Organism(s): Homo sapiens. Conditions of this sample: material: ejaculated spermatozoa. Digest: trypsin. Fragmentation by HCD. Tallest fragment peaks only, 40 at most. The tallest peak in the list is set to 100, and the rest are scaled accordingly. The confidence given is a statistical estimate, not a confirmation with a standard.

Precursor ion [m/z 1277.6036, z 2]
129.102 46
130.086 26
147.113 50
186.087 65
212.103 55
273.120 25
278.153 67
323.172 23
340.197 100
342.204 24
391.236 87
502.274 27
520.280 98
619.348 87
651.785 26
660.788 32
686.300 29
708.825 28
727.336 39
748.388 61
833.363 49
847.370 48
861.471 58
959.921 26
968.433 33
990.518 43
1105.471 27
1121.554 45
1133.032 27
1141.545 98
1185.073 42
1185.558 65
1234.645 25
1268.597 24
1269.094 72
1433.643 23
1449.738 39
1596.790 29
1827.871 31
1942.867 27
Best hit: NASPNKDC(cam)AFNTLMELEVELMK
Conf.: 0.99
PTMs: carbamidomethylation on C8 | Precursor mass error: +0.5 ppm | Explained intensity: 89% | Cleavages seen: 16 of 21 | Protein match: Protein FAM209A (FAM209A, Q5JX71) | Residues: 104-125 | Precursor neutral mass: 2553.193 Da | Order not shown by the fragments: N1-A2, P4-K6, C8-A9, N11-T12
Marked peaks: 340.197 [int PNK], 520.280 [y4], 1141.545 [y19(2+)], 619.348 [y5], 391.236 [y3], 1269.094 [precursor-NH3(2+)], 278.153 [y2], 186.087 [b2], 748.388 [y6], 861.471 [y7], 212.103 [int PN], 147.113 [y1], 847.370 [b15(2+)], 129.102 [y1-H2O], 1121.554 [y9], 990.518 [y8], 1185.073 [y20(2+)], 1449.738 [y12], 727.336 [b7], 968.433 [b17(2+)], 660.788 [b12(2+)], 1827.871 [y15], 1596.790 [y13], 1133.032 [y19-NH3(2+)], 502.274 [y4-H2O], 1942.867 [y16], 1105.471 [b10], 130.086 [y1-NH3], 651.785 [b12-H2O(2+)], 959.921 [b17-NH3(2+)], 273.120 [b3], 1234.645 [y10], 1268.597 [precursor-H2O(2+)], 342.204 [int LEV], 1433.643 [b13]